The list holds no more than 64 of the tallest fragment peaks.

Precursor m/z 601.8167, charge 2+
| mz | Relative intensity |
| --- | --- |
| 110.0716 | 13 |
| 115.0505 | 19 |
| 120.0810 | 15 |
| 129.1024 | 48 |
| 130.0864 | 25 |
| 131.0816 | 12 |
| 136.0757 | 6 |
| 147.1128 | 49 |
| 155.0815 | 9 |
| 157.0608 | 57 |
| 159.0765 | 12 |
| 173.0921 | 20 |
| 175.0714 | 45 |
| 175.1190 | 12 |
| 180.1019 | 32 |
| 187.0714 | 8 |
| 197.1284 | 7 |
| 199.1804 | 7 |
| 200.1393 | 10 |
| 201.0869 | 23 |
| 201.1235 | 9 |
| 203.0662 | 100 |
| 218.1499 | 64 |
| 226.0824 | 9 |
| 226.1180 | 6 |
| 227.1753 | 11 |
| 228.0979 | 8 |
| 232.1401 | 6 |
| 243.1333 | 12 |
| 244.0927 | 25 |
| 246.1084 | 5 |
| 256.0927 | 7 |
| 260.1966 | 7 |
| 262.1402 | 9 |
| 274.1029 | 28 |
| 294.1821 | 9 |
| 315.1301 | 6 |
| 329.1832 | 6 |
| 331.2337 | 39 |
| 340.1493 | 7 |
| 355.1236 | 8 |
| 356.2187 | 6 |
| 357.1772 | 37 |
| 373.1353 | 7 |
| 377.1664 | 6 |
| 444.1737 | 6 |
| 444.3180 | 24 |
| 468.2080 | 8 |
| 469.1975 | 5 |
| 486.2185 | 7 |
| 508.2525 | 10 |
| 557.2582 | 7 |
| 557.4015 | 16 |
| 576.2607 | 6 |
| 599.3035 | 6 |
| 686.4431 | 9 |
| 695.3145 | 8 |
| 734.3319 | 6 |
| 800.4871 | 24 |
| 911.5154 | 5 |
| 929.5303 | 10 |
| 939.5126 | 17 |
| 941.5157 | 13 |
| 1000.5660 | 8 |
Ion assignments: 147.1128 is y1, 218.1499 is y2, 331.2337 is y3, 444.3180 is y4, 557.4015 is y5, 686.4431 is y6, 800.4871 is y7, 929.5303 is y8, 1000.5660 is y9, 203.0662 is b2, 274.1029 is b3, 129.1024 is y1-H2O, 130.0864 is y1-NH3, 200.1393 is y2-H2O, 201.1235 is y2-NH3, 911.5154 is y8-H2O, 256.0927 is b3-H2O, 175.0714 is a2, 246.1084 is a3, 159.0765 is int(DA-CO), 173.0921 is int(AE-CO), 187.0714 is int(DA), 199.1804 is int(LL-CO), 201.0869 is int(AE), 226.0824 is int(EN-H2O), 227.1753 is int(LL), 243.1333 is int(EL), 244.0927 is int(EN), 315.1301 is int(AEN), 355.1236 is int(ENE-H2O), 356.2187 is int(ELL), 357.1772 is int(NEL), 373.1353 is int(ENE), 444.1737 is int(AENE), 486.2185 is int(ENEL)
Sequence: SDAENELLIAK, probability 99%
Molecular formula: C51H87N13O20

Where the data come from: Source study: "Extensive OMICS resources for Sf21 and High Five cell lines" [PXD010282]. The study covers Spodoptera frugiperda and Trichoplusia ni. Experimental condition: strain: Sf21; material: cells; extract: tryptic peptides, high pH reversed-phase prefractionated; method: MaxQuant Andromeda peak list, HCD FTMS. The proteins underwent trypsin digestion. The peak lists were processed by MaxQuant, which moves fragments of known charge to their 1+ m/z.